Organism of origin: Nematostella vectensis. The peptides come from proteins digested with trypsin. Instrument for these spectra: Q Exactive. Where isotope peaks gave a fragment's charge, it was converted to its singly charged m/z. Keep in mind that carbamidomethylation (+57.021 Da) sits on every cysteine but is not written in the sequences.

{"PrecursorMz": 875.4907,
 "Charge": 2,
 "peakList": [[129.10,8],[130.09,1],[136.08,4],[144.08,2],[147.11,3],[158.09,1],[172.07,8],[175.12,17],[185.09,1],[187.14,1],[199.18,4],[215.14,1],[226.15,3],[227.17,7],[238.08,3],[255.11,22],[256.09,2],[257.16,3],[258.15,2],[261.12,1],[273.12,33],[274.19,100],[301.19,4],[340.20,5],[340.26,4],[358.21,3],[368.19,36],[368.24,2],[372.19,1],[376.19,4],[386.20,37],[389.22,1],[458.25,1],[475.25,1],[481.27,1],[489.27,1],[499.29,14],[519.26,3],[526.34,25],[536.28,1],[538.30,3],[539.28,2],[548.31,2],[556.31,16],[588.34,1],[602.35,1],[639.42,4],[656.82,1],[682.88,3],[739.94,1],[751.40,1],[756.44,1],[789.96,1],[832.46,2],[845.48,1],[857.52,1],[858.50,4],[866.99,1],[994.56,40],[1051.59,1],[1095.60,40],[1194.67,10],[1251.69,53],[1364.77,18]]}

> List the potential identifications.
[Carbamyl]-QTLLGVTPEELPKGPK (confidence 90%)

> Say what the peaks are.
1251.69 [y_12] | 994.56 [y_9] | 1095.60 [y_10] | 386.20 [b_3] | 368.19 [b_3-18] | 273.12 [b_2] | 526.34 [y_5] | 255.11 [b_2-18] | 1364.77 [y_13] | 556.31 [b_5] | 499.29 [b_4] | 1194.67 [y_11] | 172.07 [b_1] | 129.10 [y_1-18] | 227.17 [LL internal] | 301.19 [y_3] | 639.42 [y_6] | 199.18 [LL-28 internal] | 538.30 [b_5-18] | 358.21 [a_3] | 226.15 [y_2-18] | 147.11 [y_1] | 256.09 [b_2-17] | 539.28 [b_5-17] | 144.08 [a_1] | 258.15 [GVT internal] | 187.14 [TL-28 internal] | 481.27 [b_4-18] | 215.14 [TL internal] | 789.96 [y_15^2] | 130.09 [y_1-17] | 489.27 [y_9-17^2]